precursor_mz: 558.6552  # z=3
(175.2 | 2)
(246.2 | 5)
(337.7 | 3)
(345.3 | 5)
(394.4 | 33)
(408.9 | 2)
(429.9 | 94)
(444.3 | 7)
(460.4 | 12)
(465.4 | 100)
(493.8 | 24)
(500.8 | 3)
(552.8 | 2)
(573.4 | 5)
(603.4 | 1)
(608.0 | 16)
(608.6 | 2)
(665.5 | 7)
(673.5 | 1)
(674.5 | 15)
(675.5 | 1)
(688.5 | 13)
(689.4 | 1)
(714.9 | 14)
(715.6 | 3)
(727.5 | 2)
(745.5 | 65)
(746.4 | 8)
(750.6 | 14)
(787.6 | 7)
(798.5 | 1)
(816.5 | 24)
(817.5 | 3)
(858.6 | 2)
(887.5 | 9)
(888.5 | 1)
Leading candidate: (tmtpro)-AIGGALAAGDVEVAR - 0.99
Molecular formula: C66[13C]7H125N19[15N]2O23 | Error: +0.3 ppm | Bond coverage: 10 of 14 | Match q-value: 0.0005 | From protein: Cobalamin biosynthesis protein CobD (cobD, A0A5P2DG55) | Residues: 105-119
Fragment annotation:
175.2: y1+
246.2: y2+
345.3: y3+
573.4: y5+
688.5: y6+
745.5: y7+
816.5: y8+
408.9: y8++
887.5: y9+
444.3: y9++
500.8: y10++
603.4: b4+
674.5: b5+
787.6: b6+
394.4: b6++
858.6: b7+
429.9: b7++
465.4: b8++
493.8: b9++
665.5: b12++
714.9: b13++
750.6: b14++
727.5: y7-H2O+
675.5: b5+ 13C
689.4: y6+ 13C
746.4: y7+ 13C
817.5: y8+ 13C
888.5: y9+ 13C

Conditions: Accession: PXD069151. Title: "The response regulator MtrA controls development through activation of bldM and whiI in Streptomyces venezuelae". Organism(s): Streptomyces venezuelae. The sample: strain: NRRL B-65442; material: mycelium from agar colonies; time: 5 days; mixed channels: wild type and mtrA deletion, each on MYM agar and R2YE agar; genome: NZ_CP018074.1. Protease used: trypsin. Fragmentation by CID; spectra measured on Orbitrap Eclipse. The fragment scans are low resolution (about ±0.5 m/z).